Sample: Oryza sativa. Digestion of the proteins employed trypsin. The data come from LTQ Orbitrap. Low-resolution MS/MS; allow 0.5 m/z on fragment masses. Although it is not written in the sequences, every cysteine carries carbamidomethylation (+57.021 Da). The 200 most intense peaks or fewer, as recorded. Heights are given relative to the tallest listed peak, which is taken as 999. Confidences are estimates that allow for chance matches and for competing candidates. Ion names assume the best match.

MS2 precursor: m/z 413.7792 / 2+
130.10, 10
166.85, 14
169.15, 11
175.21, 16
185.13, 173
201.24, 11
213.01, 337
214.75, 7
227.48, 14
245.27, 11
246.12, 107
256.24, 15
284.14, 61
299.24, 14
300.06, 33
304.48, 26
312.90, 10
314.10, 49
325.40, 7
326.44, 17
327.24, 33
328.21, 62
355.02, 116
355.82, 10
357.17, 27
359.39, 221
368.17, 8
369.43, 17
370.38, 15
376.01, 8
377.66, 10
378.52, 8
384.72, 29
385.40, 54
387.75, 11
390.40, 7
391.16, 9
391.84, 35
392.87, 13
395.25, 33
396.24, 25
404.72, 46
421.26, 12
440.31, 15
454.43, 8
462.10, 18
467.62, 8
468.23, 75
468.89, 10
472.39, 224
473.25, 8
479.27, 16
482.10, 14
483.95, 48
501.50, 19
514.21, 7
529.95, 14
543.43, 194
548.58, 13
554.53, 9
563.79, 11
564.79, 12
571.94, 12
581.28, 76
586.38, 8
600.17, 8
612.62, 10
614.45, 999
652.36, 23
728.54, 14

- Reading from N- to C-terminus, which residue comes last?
  Arginine, written R.

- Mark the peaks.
  614.45 y6, 213.01 b2, 472.39 y4, 359.39 y3, 543.43 y5, 185.13 a2, 355.02 b4, 246.12 y2, 581.28 b6, 468.23 b5, 284.14 b3, 404.72 parent-H2O 2+, 327.24 a4, 652.36 b7, 355.82 b4 M+1, 473.25 y4 M+1

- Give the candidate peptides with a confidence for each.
  VLAAILAR (confidence 99%)

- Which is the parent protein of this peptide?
  Probable indole-3-acetic acid-amido synthetase GH3.2 (GH3.2, P0C0M2), residues 50 to 57; number of other genes with the same peptide: 2.

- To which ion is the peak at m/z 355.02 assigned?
  m/z 355.02, ion b4, the first 4 residues (VLAA), charge 1+.

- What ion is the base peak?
  m/z 614.45, ion y6, the last 6 residues (AAILAR), charge 1+.